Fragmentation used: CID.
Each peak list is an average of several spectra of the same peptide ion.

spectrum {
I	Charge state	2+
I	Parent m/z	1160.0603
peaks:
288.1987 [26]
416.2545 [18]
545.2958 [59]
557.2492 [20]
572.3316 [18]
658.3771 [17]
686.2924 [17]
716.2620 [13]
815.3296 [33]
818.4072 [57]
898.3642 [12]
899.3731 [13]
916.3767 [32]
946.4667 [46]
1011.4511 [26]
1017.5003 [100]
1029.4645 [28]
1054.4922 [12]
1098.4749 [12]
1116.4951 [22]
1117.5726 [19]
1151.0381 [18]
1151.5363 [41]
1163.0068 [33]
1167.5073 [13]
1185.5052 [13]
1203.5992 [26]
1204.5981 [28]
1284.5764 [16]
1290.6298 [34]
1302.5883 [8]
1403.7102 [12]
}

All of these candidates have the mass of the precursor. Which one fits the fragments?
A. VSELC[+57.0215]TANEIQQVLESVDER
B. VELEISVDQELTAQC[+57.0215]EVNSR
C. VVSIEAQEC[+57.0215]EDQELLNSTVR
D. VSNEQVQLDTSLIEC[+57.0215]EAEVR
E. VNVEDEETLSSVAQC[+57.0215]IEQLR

E, peptide VNVEDEETLSSVAQC[+57.0215]IEQLR. Matches (b and y ions) = 1 for A, 0 for B, 1 for C, 0 for D and 17 for E.

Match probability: 0.99
What each peak is:
| m/z | ion |
|---|---|
| 288.20 | y2+ |
| 416.25 | y3+ |
| 545.30 | y4+ |
| 658.38 | y5+ |
| 818.41 | y6+ |
| 946.47 | y7+ |
| 1017.50 | y8+ |
| 1203.60 | y10+ |
| 1290.63 | y11+ |
| 1403.71 | y12+ |
| 557.25 | b5+ |
| 686.29 | b6+ |
| 815.33 | b7+ |
| 916.38 | b8+ |
| 1029.46 | b9+ |
| 1116.50 | b10+ |
| 1302.59 | b12+ |
| 898.36 | b8-H2O+ |
| 1011.45 | b9-H2O+ |
| 1098.47 | b10-H2O+ |
| 1185.51 | b11-H2O+ |
| 1284.58 | b12-H2O+ |
| 1151.04 | p-H2O++ |
| 1151.54 | p-NH3++ |
| 899.37 | b8-H2O+ isotope |
| 1204.60 | y10+ isotope |